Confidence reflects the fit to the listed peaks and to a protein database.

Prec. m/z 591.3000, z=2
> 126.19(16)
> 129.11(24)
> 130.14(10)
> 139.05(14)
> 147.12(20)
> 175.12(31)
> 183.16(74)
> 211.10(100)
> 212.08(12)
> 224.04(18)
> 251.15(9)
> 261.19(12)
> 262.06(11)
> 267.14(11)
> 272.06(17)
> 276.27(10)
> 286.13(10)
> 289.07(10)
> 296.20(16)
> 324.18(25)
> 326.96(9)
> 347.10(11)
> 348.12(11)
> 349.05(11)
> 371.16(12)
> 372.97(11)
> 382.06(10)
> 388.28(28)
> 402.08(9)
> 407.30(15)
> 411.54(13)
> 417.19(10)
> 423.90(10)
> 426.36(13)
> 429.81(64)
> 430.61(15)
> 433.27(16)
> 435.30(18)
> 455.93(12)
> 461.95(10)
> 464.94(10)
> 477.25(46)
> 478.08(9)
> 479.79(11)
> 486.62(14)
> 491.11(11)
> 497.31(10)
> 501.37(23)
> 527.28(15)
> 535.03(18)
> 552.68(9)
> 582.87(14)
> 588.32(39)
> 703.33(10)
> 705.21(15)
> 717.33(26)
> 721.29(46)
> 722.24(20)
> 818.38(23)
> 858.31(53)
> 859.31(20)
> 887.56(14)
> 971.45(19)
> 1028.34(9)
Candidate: IPLLS[Phospho]NGM[Oxidation]LK (0.95)
PTMs: phosphorylation on S5 and oxidation on M8 | Molecular formula: C49H89N12O17PS | Calculated monoisotopic mass: 1180.5927 Da | Precursor mass error: -6.1 ppm | Share of listed intensity explained: 38% | Cleavages seen: 4 of 9 | Measured neutral mass: 1180.585 Da | Residues whose order the peaks leave open: I1-P2, L4-G7, M8-L9
Peak labels:
y1 147.12
y3 407.30
y7 858.31
y7 2+ 429.81
y8 971.45
b2 211.10
b3 324.18
y1-H2O 129.11
y8-H2O 2+ 477.25
a2 183.16
a3 296.20
y7 iso1 859.31

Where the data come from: Origin (species): Mus musculus. Note that the instrument was Orbitrap Fusion Lumos. MS2 resolution: low (0.5 m/z tolerance).